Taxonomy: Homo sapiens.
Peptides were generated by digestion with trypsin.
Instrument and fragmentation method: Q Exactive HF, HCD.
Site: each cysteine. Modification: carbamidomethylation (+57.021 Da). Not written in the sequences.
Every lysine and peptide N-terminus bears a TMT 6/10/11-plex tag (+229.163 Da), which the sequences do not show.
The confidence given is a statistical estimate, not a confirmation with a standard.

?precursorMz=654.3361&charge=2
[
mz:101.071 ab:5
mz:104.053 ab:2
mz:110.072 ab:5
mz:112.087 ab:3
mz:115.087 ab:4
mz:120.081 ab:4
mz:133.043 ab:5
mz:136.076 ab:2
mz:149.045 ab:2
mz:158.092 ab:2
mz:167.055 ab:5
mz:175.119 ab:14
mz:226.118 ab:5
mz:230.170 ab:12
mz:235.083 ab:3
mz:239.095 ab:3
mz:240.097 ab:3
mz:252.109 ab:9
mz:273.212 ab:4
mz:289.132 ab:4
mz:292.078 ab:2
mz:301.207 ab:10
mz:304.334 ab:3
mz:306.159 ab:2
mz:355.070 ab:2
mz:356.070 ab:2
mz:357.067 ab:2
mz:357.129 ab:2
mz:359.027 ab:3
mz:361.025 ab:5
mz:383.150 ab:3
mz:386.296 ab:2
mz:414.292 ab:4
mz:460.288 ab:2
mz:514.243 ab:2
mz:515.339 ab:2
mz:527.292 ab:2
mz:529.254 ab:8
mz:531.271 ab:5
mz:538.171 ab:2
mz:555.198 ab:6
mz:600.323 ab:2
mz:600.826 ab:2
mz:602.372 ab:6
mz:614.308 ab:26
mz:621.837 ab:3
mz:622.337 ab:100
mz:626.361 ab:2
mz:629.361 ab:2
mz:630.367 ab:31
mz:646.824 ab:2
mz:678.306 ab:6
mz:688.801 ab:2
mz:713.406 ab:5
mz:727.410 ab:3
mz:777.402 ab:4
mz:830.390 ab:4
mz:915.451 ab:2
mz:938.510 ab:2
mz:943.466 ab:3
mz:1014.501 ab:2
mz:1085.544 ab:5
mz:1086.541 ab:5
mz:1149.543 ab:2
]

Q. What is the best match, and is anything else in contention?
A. ALTDM[Oxidation]PQMR
Est. probability: 99%

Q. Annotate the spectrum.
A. 622.337: precursor-CH4SO^2 | 630.367: b4 | 614.308: y5-CH4SO | 175.119: y1 | 230.170: intact tag | 301.207: b1 | 678.306: y5 | 602.372: a4 | 101.071: Q immonium | 713.406: b5-CH4SO | 531.271: y4 | 273.212: a1 | 777.402: b5 | 414.292: b2 | 289.132: y2-NH3 | 943.466: y8-CH4SO | 112.087: R-NH3 immonium | 104.053: M immonium | 515.339: b3 | 158.092: y1-NH3 | 938.510: b7-CH4SO | 514.243: y4-NH3 | 386.296: a2 | 306.159: y2

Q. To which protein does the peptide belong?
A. Fibrinogen alpha chain (FGA, P02671), residues 250 to 258.